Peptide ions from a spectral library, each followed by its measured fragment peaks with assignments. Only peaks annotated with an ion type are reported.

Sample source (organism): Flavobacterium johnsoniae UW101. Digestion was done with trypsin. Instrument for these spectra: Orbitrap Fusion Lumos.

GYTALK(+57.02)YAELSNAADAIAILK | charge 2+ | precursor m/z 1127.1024
1747.9432: 140 y(16); 1562.8284: 396 y(15); 1399.7638: 464 y(14); 1328.7280: 192 y(13); 1254.6279: 203 b(11)
1199.6906: 120 y(12); 1167.5955: 367 b(10); 1086.6123: 350 y(11); 1054.5167: 490 b(9); 999.5801: 143 y(10)
925.4750: 364 b(8); 854.4343: 432 b(7); 840.3960: 143 b(16)-NH3++; 814.4999: 138 y(8); 720.3589: 464 b(13)++
711.3517: 131 b(13)-H2O++; 691.3737: 123 b(6); 674.3474: 150 b(6)-NH3; 628.4366: 428 y(6); 557.4007: 220 y(5)
506.2589: 290 b(5); 488.2482: 125 b(5)-H2O; 478.2635: 156 a(5); 444.3162: 712 y(4); 393.1754: 488 b(4)
375.1645: 1000 b(4)-H2O; 373.2799: 282 y(3); 372.1504: 118 internal-NAAD; 371.1903: 156 internal-ADAI; 364.1487: 144 internal-YAE
329.1436: 133 internal-AADA; 322.1382: 693 b(3); 304.1279: 751 b(3)-H2O; 299.2065: 133 internal-LK(+57.02); 260.1955: 488 y(2)
258.1073: 176 internal-AAD; 221.0907: 236 b(2); 193.0960: 248 a(2); 185.1278: 137 internal-AL; 173.0910: 151 internal-TA
157.1325: 142 internal-AL-CO
Posterior probability: 90%